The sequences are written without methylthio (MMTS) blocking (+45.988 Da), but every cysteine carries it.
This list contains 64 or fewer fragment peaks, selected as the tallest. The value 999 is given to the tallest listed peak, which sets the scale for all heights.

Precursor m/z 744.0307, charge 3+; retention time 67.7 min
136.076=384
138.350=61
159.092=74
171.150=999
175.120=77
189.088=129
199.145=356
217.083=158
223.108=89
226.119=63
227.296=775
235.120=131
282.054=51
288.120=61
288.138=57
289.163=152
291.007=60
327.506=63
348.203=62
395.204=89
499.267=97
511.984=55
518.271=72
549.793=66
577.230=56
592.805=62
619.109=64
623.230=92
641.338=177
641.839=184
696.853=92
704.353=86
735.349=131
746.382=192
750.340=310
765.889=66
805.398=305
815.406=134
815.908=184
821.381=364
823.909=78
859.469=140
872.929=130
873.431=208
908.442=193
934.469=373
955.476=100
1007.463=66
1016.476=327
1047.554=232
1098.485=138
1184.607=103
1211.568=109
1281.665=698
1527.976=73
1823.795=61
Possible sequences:
- VVSEADGYQPHLIAPEQ(deam)GYR 0.95
Formula: C99H148N26O33 | Calculated monoisotopic mass: 2229.0702 Da | Precursor mass error: +0.0 ppm | Matched intensity: 65% | Cleavages seen: 12 of 19 | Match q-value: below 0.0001 | Residues the ladder does not order: S3-E4, G7-Y8, I13-A14, P15-Q17, G18-Y19
Peak labels: y1 175.120, y3 395.204, y6 750.340, y8 934.469, y9 1047.554, y10 1184.607, y10++ 592.805, y11 1281.665, y11++ 641.338, y14++ 815.406, y15++ 872.929, y16++ 908.442, y18++ 1016.476, b2 199.145, b8 821.381, y18-H2O++ 1007.463, b13-NH3++ 696.853, a2 171.150, internal-SE-CO 189.088, internal-SE 217.083, internal-QP 226.119, internal-PH 235.120, internal-SEA 288.120, internal-PHL 348.203, immonium Y 136.076, y11++ iso1 641.839, y14++ iso1 815.908, y15++ iso1 873.431

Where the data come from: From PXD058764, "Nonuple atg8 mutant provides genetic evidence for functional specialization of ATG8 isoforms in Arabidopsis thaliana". Material from Arabidopsis thaliana was analysed. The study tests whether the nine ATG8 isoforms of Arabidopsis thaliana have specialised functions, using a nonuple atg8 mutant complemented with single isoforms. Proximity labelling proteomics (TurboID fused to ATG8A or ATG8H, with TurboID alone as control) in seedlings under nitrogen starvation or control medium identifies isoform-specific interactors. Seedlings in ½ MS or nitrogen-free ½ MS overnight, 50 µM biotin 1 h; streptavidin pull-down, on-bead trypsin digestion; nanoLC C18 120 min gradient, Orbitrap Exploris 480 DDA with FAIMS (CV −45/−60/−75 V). Conditions of this sample: strain: Col-0; material: seedlings, 7-day-old; extract: streptavidin pull-down of biotinylated proteins, on-bead trypsin digest. Proteins were cut into peptides with trypsin. The peptide ions were fragmented by HCD; the mass spectrometer was Orbitrap Exploris 480.